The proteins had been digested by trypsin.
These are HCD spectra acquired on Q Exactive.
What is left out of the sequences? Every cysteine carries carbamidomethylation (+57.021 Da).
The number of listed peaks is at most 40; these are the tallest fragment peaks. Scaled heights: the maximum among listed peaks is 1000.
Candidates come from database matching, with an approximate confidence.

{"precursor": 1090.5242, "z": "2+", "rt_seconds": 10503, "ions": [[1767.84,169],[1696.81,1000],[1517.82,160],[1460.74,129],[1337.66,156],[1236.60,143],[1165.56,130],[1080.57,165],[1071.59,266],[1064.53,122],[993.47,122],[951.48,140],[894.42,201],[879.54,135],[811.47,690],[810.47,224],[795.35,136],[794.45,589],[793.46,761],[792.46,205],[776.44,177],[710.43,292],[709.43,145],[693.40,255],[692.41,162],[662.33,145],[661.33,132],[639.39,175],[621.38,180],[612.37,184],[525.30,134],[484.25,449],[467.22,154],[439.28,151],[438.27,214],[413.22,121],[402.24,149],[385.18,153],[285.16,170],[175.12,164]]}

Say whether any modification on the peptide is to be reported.
No reportable modification.

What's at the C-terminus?
Glutamate [E].

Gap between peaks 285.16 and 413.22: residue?
Observed difference: 128.06. Matching residue: glutamine (Q). Residue mass: 128.06.

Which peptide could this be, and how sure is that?
VGQQAPDFTATAVVDQEFKE
Reliability: almost certain
Other candidates: none

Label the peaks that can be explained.
795.35 y6 | 894.42 y7 | 1064.53 y9 | 1165.56 y10 | 1236.60 y11 | 1337.66 y12 | 1696.81 y15 | 1767.84 y16 | 285.16 b3 | 413.22 b4 | 484.25 b5 | 467.22 b5-NH3 | 385.18 internal GQQA